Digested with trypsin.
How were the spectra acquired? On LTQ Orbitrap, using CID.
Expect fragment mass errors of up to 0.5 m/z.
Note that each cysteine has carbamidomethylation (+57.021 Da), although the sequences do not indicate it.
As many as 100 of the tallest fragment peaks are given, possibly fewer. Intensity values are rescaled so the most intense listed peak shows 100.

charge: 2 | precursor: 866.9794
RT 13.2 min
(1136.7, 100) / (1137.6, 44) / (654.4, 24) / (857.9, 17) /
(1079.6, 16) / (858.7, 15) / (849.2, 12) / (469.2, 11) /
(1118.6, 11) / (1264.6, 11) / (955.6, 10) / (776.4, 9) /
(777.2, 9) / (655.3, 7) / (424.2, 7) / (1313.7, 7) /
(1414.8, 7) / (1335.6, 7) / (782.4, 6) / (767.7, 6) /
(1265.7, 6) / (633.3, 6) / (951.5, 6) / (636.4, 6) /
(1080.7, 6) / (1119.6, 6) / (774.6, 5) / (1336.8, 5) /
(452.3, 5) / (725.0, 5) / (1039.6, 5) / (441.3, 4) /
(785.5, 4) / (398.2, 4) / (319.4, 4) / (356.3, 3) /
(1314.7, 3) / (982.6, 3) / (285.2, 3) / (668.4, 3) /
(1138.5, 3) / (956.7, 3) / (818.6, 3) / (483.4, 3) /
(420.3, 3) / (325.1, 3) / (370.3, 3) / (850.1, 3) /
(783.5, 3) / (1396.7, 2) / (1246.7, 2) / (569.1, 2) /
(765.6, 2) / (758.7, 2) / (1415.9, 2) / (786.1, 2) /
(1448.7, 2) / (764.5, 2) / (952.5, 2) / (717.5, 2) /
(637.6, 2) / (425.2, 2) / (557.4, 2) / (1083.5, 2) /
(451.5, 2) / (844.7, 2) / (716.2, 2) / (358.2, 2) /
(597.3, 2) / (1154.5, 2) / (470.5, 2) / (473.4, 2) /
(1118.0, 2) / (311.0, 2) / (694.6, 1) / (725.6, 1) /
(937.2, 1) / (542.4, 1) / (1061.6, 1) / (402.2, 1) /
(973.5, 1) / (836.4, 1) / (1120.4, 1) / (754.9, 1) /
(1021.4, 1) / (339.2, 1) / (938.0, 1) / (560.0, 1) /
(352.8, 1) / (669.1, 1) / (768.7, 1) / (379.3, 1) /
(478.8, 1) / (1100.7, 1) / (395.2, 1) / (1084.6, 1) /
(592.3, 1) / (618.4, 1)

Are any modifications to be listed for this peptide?
Nope.

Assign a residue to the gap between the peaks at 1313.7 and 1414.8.
The observed gap, 101.1, agrees with the residue mass of threonine (T), 101.0.

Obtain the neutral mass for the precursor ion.
1731.944 Da [(m/z − 1.00728) × 2].

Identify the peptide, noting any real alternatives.
GQVLAKPGSIKPHTHY
Match confidence: 99%
Close rivals: n/a

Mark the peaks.
420.3  y3
654.4  y5
782.4  y6
982.6  y8
1039.6  y9
1136.7  y10
1264.6  y11
1335.6  y12
668.4  y12²⁺
1448.7  y13
725.0  y13²⁺
774.6  y14²⁺
285.2  b3
398.2  b4
469.2  b5
951.5  b10
1079.6  b11
1313.7  b13
1414.8  b14
776.4  b15²⁺
636.4  y5-H2O
764.5  y6-H2O
1118.6  y10-H2O
1246.7  y11-H2O
452.3  b5-NH3
1396.7  b14-H2O
370.3  a4
441.3  a5
857.9  precursor-H2O²⁺
637.6  y5-H2O M+1
655.3  y5 M+1
783.5  y6 M+1
952.5  b10 M+1
1080.7  b11 M+1
1137.6  y10 M+1
1265.7  y11 M+1
1314.7  b13 M+1
1336.8  y12 M+1
1415.9  b14 M+1

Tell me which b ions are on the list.
b3, b4, b5, b10, b11, b13, b14 and b15.

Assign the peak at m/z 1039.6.
The ion at m/z 1039.6 is y9, corresponding to the last 9 residues (GSIKPHTHY), charge 1+.